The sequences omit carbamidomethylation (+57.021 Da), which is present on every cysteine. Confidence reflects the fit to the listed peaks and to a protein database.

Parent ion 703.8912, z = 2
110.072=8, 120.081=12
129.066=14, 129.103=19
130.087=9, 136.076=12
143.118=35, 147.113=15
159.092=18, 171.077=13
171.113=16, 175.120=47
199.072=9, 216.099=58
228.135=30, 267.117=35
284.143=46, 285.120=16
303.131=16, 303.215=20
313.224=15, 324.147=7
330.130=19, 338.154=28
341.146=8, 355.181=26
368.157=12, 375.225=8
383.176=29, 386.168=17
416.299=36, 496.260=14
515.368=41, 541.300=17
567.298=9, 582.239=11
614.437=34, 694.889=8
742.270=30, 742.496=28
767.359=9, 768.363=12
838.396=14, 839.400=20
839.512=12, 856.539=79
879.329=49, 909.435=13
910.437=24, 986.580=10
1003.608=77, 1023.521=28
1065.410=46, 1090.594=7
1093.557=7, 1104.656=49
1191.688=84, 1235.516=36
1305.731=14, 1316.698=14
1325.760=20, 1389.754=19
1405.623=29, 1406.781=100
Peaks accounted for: [(175.120, "y1+"), (303.215, "y2+"), (416.299, "y3+"), (515.368, "y4+"), (614.437, "y5+"), (742.496, "y6+"), (856.539, "y7+"), (1003.608, "y8+"), (1104.656, "y9+"), (1191.688, "y10+"), (1305.731, "y11+"), (216.099, "b2+"), (303.131, "b3+"), (839.512, "y7-NH3+"), (986.580, "y8-NH3+"), (199.072, "b2-NH3+"), (285.120, "b3-H2O+"), (386.168, "b4-H2O+"), (694.889, "precursor-H2O++"), (1406.781, "precursor+"), (228.135, "internal-QV"), (120.081, "Imm-F")]
Putative peptide: TNSTFNQVVLKR
Assignment confidence: high
Competing matches: none
Modifications: none; Formula: C61H103N19O19; Calculated mass: 1405.7678 Da; Error: +0.1 ppm; Share of listed intensity explained: 49%; Bonds covered: 11 of 11; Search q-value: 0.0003; Protein: Large ribosomal subunit protein eL18 (Rpl18, P35980); Protein positions: 39-50; Species: Mus musculus; Measured neutral mass: 1405.768 Da; Order not fixed by the main ion series: none

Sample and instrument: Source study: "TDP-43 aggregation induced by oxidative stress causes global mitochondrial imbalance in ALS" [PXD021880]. The origin of the sample is Mus musculus. Cleavage enzyme: trypsin. The experiment used Q Exactive HF as its mass spectrometer. These are deconvoluted peaks, so an ion of higher charge, the precursor included, can appear at its 1+ m/z.